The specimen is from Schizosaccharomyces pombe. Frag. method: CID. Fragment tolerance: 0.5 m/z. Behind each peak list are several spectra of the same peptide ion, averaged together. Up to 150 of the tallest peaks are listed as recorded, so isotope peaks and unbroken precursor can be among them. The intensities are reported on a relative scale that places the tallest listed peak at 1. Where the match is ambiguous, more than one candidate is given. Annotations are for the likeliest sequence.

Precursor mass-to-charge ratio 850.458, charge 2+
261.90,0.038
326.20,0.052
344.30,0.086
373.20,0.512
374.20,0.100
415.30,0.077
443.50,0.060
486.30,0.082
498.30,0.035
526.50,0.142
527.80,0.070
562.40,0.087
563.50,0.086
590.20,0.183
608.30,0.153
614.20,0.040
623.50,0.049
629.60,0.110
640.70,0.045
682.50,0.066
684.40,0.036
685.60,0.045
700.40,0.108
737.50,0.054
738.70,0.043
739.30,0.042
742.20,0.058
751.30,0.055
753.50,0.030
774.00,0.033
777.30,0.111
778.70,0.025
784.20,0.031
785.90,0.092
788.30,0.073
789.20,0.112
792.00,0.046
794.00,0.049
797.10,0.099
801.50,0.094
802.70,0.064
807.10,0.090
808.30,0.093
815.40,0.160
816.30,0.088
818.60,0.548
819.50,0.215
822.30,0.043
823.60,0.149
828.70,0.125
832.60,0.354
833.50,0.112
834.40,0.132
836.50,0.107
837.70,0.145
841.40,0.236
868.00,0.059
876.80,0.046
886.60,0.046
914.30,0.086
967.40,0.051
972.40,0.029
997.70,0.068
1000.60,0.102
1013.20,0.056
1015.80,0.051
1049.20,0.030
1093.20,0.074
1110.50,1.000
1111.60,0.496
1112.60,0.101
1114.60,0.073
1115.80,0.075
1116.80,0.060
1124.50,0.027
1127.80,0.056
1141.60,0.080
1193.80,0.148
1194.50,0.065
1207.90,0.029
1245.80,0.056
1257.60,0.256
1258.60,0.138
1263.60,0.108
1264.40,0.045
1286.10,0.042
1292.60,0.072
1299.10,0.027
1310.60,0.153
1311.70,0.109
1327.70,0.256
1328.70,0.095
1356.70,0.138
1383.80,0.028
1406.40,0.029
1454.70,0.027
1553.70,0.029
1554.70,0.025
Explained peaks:
373.20,y3
486.30,y4
1110.50,y11
1257.60,y12
629.60,y12++
1356.70,y13
344.30,b3
590.20,b5
1327.70,b13
1553.70,b15
326.20,b3-H2O
1310.60,b13-NH3
415.30,a4
841.40,precursor-H2O++
374.20,y3 13C
1111.60,y11 13C
1258.60,y12 13C
1311.70,b13-NH3 13C
1328.70,b13 13C
1554.70,b15 13C
Best match: FPVVM(ox)PVANTAAIPEK
Match probability: 98%
Monoisotopic mass: 1698.9015 Da | Protein match: RNA polymerase II degradation factor 1 (def1, O43024) | Organism: Schizosaccharomyces pombe